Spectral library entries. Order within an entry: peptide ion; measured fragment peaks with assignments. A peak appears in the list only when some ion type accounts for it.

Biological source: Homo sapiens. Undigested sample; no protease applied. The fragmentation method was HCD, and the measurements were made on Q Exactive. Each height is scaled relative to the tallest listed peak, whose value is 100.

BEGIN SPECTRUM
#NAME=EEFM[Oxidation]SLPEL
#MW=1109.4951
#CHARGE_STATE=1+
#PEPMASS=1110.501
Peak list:
753.311 = 48 (b6)
735.301 = 71 (b6-18)
725.317 = 40 (a6)
689.309 = 35 (b6-64)
640.228 = 36 (b5)
622.217 = 69 (b5-18)
553.196 = 33 (b4)
535.186 = 70 (b4-18)
495.229 = 11 (int(FM[Oxidation]SL))
471.282 = 19 (y4)
424.153 = 26 (int(EFM[Oxidation]))
406.158 = 38 (b3)
382.143 = 20 (int(FM[Oxidation]S))
364.132 = 36 (int(FM[Oxidation]S-18))
358.197 = 100 (y3)
348.158 = 16 (int(M[Oxidation]SL))
259.092 = 14 (b2)
243.134 = 11 (y2-18)
120.081 = 19 (Imm-F)
86.097 = 13 (Imm-L/I)
END SPECTRUM
Probability: 99%